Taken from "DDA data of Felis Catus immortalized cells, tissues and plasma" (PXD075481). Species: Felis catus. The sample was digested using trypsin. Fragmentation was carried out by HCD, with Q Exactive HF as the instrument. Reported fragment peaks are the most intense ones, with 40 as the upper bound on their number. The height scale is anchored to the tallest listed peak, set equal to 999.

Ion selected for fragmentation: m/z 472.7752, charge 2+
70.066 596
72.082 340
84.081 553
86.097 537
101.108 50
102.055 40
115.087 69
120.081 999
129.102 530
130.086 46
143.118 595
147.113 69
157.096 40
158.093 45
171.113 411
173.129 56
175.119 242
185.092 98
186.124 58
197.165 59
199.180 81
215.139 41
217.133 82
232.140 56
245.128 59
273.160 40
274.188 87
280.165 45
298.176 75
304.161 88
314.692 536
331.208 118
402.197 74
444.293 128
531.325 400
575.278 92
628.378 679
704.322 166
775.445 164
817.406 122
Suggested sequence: VAVNWLSR, probability 55%
Measured neutral mass: 943.536 Da
Ion assignments: 175.119 is y1 | 171.113 is b2 | 158.093 is y1-NH3 | 245.128 is y2-NH3 | 143.118 is a2 | 72.082 is imm V | 86.097 is imm L/I